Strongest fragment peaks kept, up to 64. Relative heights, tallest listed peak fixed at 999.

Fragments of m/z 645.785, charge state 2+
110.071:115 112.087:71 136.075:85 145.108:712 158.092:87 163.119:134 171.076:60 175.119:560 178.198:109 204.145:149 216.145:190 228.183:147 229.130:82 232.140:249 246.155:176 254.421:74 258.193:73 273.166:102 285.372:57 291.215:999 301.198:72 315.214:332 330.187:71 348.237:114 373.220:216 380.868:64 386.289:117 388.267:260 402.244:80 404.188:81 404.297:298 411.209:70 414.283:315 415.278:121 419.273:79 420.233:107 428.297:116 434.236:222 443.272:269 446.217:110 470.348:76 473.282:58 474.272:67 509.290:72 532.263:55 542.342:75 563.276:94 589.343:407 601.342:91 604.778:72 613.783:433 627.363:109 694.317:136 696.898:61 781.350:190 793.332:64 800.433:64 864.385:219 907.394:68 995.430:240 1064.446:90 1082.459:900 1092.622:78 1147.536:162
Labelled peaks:
immonium R-17 112.087
whole tag 145.108
y1-17 158.092
y1 175.119
a1 204.145
y2-17 229.130
b1 232.140
y2 246.155
y4 434.236
b3-64 446.217
y5 563.276
parent-64^2 613.783
y6 694.317
y7 781.350
b6-64 793.332
y8-64 864.385
y9-64 995.430
Possible peptides:
* (itraq4)-SMM(ox)SMESTAR (0.60)
* (itraq4)-SM(ox)MSMESTAR (0.40)
These differ only in where the modification sits.
Protein match: DPY30 domain-containing protein 1 (Dydc1, Q9D9T0); Taxon: Mus musculus

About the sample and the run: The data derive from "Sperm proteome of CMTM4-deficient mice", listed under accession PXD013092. The sample was sourced from Mus musculus. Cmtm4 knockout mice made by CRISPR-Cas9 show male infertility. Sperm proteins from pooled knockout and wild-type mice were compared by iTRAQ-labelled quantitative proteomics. Recorded for this sample: material: sperm; itraq mix: Cmtm4 knockout and wild type. Digestion of the proteins employed trypsin. The instrument was Q Exactive.